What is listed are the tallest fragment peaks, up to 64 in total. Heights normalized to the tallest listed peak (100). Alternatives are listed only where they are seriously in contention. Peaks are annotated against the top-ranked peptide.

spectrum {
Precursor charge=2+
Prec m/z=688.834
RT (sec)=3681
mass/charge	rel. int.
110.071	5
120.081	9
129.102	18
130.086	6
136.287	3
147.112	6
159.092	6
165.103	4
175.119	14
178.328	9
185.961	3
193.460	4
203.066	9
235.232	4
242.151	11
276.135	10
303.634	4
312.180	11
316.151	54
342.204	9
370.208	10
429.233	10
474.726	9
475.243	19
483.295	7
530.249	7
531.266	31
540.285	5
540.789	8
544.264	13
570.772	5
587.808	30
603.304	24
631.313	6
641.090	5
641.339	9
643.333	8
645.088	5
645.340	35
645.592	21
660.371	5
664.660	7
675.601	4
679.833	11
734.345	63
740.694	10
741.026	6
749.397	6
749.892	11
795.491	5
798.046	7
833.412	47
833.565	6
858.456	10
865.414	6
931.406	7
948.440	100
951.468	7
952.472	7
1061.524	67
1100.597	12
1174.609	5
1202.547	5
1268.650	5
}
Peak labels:
immonium H	110.071
y1+	175.119
b2+	203.066
y2+	312.180
b3+	316.151
int(DIL)	342.204
b4+	429.233
y7++	474.726
y3+	475.243
y8++	531.266
b5+	544.264
y9++	587.808
y4+	603.304
b6+	643.333
p-H2O++	679.833
y5+	734.345
y6+	833.412
y7-NH3+	931.406
y7+	948.440
y8+	1061.524
y9+	1174.609
b10+	1202.547
Putative peptide: SDILDVMQYHR - high
PTMs: none; Elemental formula: C59H93N17O19S; Theoretical neutral mass: 1375.6554 Da; Intensity explained: 62%; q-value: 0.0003; Precursor neutral mass: 1375.653 Da

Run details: The study covers Yarrowia lipolytica and Rhodotorula toruloides. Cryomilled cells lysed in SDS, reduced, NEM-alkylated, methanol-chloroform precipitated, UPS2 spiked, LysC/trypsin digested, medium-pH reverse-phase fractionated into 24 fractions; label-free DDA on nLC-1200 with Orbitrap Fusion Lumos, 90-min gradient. Experimental condition: strain: IFO0880; material: cells; method: label-free data-dependent acquisition, Orbitrap Fusion Lumos. Protease: trypsin. Fragment ions were generated by HCD.